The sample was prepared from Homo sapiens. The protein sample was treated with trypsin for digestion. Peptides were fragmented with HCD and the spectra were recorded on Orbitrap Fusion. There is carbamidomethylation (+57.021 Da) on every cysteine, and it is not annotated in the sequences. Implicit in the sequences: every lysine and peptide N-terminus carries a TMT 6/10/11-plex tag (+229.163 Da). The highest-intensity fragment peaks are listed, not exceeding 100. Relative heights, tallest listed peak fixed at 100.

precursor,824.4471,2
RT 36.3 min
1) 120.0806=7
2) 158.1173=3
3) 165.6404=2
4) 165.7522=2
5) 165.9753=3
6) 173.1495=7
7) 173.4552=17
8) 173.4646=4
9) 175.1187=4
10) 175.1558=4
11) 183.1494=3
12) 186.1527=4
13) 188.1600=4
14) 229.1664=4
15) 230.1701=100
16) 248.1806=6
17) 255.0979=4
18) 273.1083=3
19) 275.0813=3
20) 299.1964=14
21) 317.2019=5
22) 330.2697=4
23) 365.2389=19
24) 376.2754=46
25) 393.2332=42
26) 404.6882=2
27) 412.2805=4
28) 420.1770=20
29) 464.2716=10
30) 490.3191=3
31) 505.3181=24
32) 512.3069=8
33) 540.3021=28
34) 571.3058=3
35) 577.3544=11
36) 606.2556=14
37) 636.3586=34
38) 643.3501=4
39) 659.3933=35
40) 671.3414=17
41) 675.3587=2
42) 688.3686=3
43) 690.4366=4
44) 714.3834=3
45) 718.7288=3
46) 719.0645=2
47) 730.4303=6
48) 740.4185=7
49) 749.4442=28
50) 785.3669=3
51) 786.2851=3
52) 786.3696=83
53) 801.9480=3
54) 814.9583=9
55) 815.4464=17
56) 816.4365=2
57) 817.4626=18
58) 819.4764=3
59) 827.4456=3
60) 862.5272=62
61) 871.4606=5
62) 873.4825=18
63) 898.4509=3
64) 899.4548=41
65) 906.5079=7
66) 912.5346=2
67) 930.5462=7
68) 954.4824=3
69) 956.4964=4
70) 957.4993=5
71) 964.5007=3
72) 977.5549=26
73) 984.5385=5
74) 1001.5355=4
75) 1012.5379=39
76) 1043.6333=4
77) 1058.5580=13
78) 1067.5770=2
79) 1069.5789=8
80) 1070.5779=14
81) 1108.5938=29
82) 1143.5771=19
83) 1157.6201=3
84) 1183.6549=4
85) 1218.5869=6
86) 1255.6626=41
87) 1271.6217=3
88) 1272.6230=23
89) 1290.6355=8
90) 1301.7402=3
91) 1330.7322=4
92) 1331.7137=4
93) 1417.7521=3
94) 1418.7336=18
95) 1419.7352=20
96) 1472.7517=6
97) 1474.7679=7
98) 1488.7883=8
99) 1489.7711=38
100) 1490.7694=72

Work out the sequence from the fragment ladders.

Given a precursor m/z of 824.4471 and a charge of 2+, the neutral mass equals 1646.880 Da.

y ions: C-terminus first, starting mass water plus a proton (19.018):
y1 376.2754: +357.2576 = K(+229.16)
y2 505.3181: +129.0427 = E
y3 636.3586: +131.0405 = M
y4 749.4442: +113.0856 = L/I
y5 862.5272: +113.0830 = L/I
y6 977.5549: +115.0277 = D
y7 1108.5938: +131.0389 = M
y8 1255.6626: +147.0688 = F
Taking the last y ion from MH+ leaves 392.22 = Y with the terminal +229.16

Starting from a proton (1.007), the b series reads from the N-terminus:
b1 393.2332: +392.2259 = Y with the terminal +229.16
b2 540.3021: +147.0689 = F
b3 671.3414: +131.0393 = M
b4 786.3696: +115.0282 = D
b5 899.4548: +113.0852 = L/I
b6 1012.5379: +113.0831 = L/I
b7 1143.5771: +131.0392 = M
b8 1272.6230: +129.0459 = E
Whole peptide (MH+, less water) minus the last b ion: 357.25 = K(+229.16)

The peptide in the match is YFMDLLMEK, at 1646.882 Da by calculation. The ladders do not distinguish L from I.

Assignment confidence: firm, 99%
Ion assignments: 376.2754 [y1+ +K] | 505.3181 [y2+ +E] | 636.3586 [y3+ +M] | 749.4442 [y4+ +L] | 862.5272 [y5+ +L] | 977.5549 [y6+ +D] | 1108.5938 [y7+ +M] | 1255.6626 [y8+ +F] | 393.2332 [b1+ +Y] | 540.3021 [b2+ +F] | 671.3414 [b3+ +M] | 786.3696 [b4+ +D] | 899.4548 [b5+ +L] | 1012.5379 [b6+ +L] | 1143.5771 [b7+ +M] | 1272.6230 [b8+ +E] | 365.2389 [a1+] | 512.3069 [a2+] | 643.3501 [a3+] | 871.4606 [a5+] | 984.5385 [a6+] | 815.4464 [precursor-H2O++] | 120.0806 [F immonium] | 230.1701 [cleaved tag]
Another precursor seems to contribute: SFLYSELSNK [z=2] - 464.2716 [b2+] | 490.3191 [y2+] | 577.3544 [b3+] | 690.4366 [y4+] | 740.4185 [b4+] | 819.4764 [y5+] | 827.4456 [b5+] | 906.5079 [y6+] | 956.4964 [b6+] | 1069.5789 [b7+]